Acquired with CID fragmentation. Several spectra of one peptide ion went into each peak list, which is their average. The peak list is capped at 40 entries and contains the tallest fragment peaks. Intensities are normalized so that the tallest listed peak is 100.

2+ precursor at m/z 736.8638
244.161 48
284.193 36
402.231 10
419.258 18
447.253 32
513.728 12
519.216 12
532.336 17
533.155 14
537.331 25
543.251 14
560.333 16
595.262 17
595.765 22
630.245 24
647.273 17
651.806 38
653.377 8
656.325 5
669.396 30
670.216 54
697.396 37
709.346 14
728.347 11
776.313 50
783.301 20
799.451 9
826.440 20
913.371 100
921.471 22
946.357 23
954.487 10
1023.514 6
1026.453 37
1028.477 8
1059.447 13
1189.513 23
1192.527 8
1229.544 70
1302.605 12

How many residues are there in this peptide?
Peptide length = 12 residues.

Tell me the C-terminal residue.
The residue is lysine (K).

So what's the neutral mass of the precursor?
1471.713 Da, found by subtracting 1.00728 from the m/z and multiplying the difference by 2.

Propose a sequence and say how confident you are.
GLLYLHEQC[Carbamidomethyl]DPK
Match probability: 99%

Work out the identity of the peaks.
244.161 [y2], 284.193 [b3], 419.258 [a4], 447.253 [b4], 513.728 [y8++], 519.216 [y4], 532.336 [a5], 533.155 [internal-EQC[Carbamidomethyl]D], 543.251 [internal-YLHE], 560.333 [b5], 595.262 [y9++], 595.765 [y9++ iso1], 630.245 [y5-NH3], 647.273 [y5], 651.806 [y10++], 669.396 [a6], 697.396 [b6], 728.347 [precursor-NH3++], 776.313 [y6], 826.440 [b7], 913.371 [y7], 954.487 [b8], 1026.453 [y8], 1189.513 [y9], 1229.544 [b10], 1302.605 [y10]

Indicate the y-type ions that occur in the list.
y2, y4, y5, y6, y7, y8, y9 and y10.

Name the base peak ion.
Identity of m/z 913.371: y7 - the last 7 residues (HEQCDPK), charge 1+.